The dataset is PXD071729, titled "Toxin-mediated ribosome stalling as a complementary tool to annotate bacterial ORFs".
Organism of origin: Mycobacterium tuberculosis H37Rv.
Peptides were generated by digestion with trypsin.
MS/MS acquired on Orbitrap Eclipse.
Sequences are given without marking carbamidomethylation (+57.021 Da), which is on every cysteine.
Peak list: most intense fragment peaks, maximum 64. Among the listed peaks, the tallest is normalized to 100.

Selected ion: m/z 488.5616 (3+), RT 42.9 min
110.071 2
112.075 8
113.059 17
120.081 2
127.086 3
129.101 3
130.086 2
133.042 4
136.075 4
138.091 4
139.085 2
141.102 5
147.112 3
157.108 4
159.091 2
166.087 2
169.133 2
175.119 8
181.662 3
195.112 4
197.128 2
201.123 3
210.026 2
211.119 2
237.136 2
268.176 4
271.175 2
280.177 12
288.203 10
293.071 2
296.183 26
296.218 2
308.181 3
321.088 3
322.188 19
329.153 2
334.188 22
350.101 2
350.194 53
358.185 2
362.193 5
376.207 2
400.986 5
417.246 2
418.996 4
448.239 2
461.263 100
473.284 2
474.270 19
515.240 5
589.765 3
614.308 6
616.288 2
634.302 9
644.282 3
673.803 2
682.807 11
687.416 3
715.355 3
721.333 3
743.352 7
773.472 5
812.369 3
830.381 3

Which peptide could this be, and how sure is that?
VWRGDESCGELR
Posterior probability: 99%

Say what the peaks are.
133.04 immonium C(cam)
157.11 y1-H2O
159.09 immonium W
175.12 y1
271.18 y2-NH3
288.20 y2
417.25 y3
474.27 y4
589.77 y10++
614.31 b5
616.29 y5-H2O
634.30 y5
673.80 y11-H2O++
682.81 y11++
715.36 a6
721.33 y6
743.35 b6
812.37 b7-H2O
830.38 b7

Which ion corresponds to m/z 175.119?
m/z: 175.119 | Ion: y1 | Description: the last residue (R), charge 1+

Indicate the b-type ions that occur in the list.
b5, b6 and b7.

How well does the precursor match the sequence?
Theoretical m/z 488.5614; mass error +0.4 ppm.

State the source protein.
Probable succinate dehydrogenase [iron-sulfur subunit] (Succinic dehydrogenase) (Rv0247c, O53669), residues 9 to 20.